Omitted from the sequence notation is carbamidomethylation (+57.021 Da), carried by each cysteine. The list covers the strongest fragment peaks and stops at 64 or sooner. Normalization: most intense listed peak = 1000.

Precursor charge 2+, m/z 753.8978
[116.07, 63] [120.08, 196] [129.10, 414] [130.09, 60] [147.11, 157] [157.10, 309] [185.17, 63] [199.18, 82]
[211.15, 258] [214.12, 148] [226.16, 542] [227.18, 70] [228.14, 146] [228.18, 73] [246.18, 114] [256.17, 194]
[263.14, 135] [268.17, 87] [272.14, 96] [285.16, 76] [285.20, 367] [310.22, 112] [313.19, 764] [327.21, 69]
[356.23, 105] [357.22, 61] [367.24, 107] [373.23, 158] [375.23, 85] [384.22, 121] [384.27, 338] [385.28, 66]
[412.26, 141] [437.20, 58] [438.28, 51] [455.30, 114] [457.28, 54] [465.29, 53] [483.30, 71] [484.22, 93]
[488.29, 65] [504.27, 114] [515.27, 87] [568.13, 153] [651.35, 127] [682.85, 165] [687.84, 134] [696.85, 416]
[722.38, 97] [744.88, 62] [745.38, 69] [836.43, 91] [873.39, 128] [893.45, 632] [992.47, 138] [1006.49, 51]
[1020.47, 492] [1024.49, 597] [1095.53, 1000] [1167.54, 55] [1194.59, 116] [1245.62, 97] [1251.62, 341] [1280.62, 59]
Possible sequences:
#1 VGVGVAMGNAFEEVK [secure]
Mods: none
Precursor mass error: +17.4 ppm
Intensity explained: 62%
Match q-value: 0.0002
Protein match: Cof-type HAD-IIB family hydrolase (RAK27_16610, A0AAW9K9L6)
Fragment ions:
  120.08 imm F
  129.10 a(2)+
  130.09 y(1)-NH3+
  147.11 y(1)+
  157.10 b(2)+
  214.12 internal-GVG
  228.14 internal-GVA
  228.18 a(3)+
  246.18 y(2)+
  256.17 b(3)+
  285.20 a(4)+
  313.19 b(4)+
  327.21 internal-VGVA
  357.22 y(3)-H2O+
  375.23 y(3)+
  384.27 a(5)+
  412.26 b(5)+
  455.30 a(6)+
  465.29 b(6)-H2O+
  483.30 b(6)+
  504.27 y(4)+
  651.35 y(5)+
  722.38 y(6)+
  744.88 parent-H2O++
  745.38 parent-NH3++
  836.43 y(7)+
  893.45 y(8)+
  1024.49 y(9)+
  1095.53 y(10)+
  1194.59 y(11)+
  1251.62 y(12)+

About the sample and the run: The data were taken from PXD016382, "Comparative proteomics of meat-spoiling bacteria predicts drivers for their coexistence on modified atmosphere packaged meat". The sample: material: bacterial cells; medium: meat simulation medium; time: exponential growth phase. Proteins were subjected to digestion with trypsin. Peptides were fragmented with HCD and the spectra were recorded on Q Exactive HF-X.